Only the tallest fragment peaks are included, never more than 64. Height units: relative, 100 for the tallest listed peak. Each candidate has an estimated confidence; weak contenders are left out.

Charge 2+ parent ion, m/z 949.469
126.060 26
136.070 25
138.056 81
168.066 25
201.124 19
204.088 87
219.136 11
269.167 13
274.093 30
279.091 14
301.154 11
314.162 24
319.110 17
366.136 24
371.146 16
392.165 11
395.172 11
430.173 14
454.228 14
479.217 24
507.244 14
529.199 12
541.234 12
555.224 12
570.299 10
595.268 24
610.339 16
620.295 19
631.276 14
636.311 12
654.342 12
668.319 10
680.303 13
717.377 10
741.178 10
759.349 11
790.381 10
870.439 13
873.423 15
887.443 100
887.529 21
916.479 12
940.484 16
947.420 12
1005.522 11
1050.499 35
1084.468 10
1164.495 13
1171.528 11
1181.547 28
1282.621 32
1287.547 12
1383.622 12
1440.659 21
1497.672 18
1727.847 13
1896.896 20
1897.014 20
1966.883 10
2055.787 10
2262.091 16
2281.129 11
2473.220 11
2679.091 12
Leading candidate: TVLSGGTTMYPGIADRMQ
Conf.: 99%
Could also be: -
Modifications: none | Elemental formula: C80H132N22O27S2 | Calculated mass: 1896.9074 Da | Cleavages seen: 10 of 17 | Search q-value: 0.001 | Precursor neutral mass: 1896.923 Da | Stretches of unproven order: T1-V2, L3-S4, G12-I13, A14-Q18
Matched peaks: 620.295 [y5] | 790.381 [y7] | 887.443 [y8] | 1050.499 [y9] | 1181.547 [y10] | 1282.621 [y11] | 1383.622 [y12] | 1440.659 [y13] | 1497.672 [y14] | 201.124 [b2] | 717.377 [b8] | 1164.495 [y10-NH3] | 392.165 [internal MYP] | 454.228 [internal PGIAD] | 610.339 [internal PGIADR]

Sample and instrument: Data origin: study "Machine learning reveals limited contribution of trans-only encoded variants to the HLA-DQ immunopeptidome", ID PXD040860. Biological source: Homo sapiens. Experimental condition: run type: fraction series; strain: IHW09013; material: HLA-homozygous B lymphoblastoid cells; medium: RPMI with 15% fetal bovine serum and sodium pyruvate; extract: HLA-DQ-bound peptides (SPVL3 antibody affinity eluate); fraction: RP-HPLC fraction 22. The peptides were measured without protease digestion. The instrument in this experiment was TripleTOF 5600.